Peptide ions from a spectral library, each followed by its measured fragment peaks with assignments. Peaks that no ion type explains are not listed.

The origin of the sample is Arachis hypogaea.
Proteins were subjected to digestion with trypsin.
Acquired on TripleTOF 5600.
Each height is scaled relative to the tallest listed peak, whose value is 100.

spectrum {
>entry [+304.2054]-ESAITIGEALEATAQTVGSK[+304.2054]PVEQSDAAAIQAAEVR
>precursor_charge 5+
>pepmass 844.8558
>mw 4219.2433
       mz  Relative     label
-----------------------------
  175.119        42        y1
  258.108        29 internal GEA
  274.188        31        y2
  305.208        45 intact tag
  401.200        28 internal TIGE
  434.249        60        b1
  474.260        26        y4
  521.286        36        b2
  545.294        60        y5
  574.305        31    b3-H2O
  592.315       100        b3
  673.354        63        y6
  676.428        24 internal VGSK[+304.2054]
  705.413        55        b4
  788.448        49    b5-H2O
  806.448        73        b5
  857.474        47        y8
  919.545        34        b6
  928.535        26        y9
  976.549        66        b7
  999.539        25       y10
 1176.632        37        b9
 1201.619        35       y12
 2231.190        38       y19
}
Confidence: 0.99

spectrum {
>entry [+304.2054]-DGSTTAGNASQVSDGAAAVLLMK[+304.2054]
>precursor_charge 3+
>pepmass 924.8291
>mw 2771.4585
       mz  Relative     label
-----------------------------
  228.132        23 internal QV
  315.162        19 internal SQV
  420.247        42        b1
  451.318       100        y1
  477.254        23        b2
  546.275        18    b3-H2O
  564.289        45        b3
  582.354        77        y2
  665.349        34        b4
  695.431        45        y3
  766.378        32        b5
  808.525        40        y4
  819.407        20    b6-H2O
  837.409        57        b6
  894.442        41        b7
  907.598        28        y5
 1008.510        34        b8
 1049.663        43        y7
 1061.492        22    b9-H2O
 1079.510        45        b9
 1148.588        25     y21²⁺
 1166.539        36       b10
 1276.606        38   b11-H2O
 1294.630        37       b11
 1379.794        20       y11
 1393.671        25       b12
}
Confidence: 0.99